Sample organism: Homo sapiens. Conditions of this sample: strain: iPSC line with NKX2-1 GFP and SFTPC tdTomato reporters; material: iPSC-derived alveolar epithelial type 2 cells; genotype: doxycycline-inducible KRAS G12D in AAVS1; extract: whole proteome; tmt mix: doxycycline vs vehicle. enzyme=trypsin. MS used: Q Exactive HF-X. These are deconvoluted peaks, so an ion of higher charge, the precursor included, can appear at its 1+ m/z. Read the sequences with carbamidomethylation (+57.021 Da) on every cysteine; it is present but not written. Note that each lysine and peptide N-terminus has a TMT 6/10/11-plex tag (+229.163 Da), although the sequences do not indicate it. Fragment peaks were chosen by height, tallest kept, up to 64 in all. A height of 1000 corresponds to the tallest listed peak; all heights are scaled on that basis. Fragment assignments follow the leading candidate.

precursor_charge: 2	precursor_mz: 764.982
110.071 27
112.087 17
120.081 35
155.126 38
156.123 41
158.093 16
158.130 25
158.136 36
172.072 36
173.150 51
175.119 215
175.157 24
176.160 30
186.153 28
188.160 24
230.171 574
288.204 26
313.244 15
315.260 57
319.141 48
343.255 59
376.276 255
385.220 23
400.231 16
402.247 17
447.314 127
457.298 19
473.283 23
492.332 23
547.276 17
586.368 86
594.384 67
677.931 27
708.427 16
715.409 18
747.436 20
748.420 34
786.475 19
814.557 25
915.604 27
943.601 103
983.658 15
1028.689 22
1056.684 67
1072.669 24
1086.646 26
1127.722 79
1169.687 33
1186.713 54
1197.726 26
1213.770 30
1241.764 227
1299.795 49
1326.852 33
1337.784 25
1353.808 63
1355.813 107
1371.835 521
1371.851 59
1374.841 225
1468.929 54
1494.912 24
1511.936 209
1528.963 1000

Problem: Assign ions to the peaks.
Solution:
- y1 +R, 175.119
- y2 +I, 288.204
- y3 +N, 402.247
- y4 +A, 473.283
- y5 +L, 586.368
- y6 +E, 715.409
- y7 +K, 1072.669
- y8 +N, 1186.713
- b1 +I, 343.255
- b2 +N, 457.298
- b3 +K, 814.557
- b4 +E, 943.601
- b5 +L, 1056.684
- b6 +A, 1127.722
- b7 +N, 1241.764
- b8^2 +I, 677.931
- y1-NH3, 158.093
- y3-NH3, 385.220
- y8-NH3, 1169.687
- a1, 315.260
- a4, 915.604
- a5, 1028.689
- a7, 1213.770
- p, 1528.963
- Imm-R-NH3, 112.087
- intact tag, 230.171

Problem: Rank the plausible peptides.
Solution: INKELANIR (secure)

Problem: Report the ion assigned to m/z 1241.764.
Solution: m/z 1241.764 is assigned as b7, that is, the first 7 residues (INKELAN), charge 1+.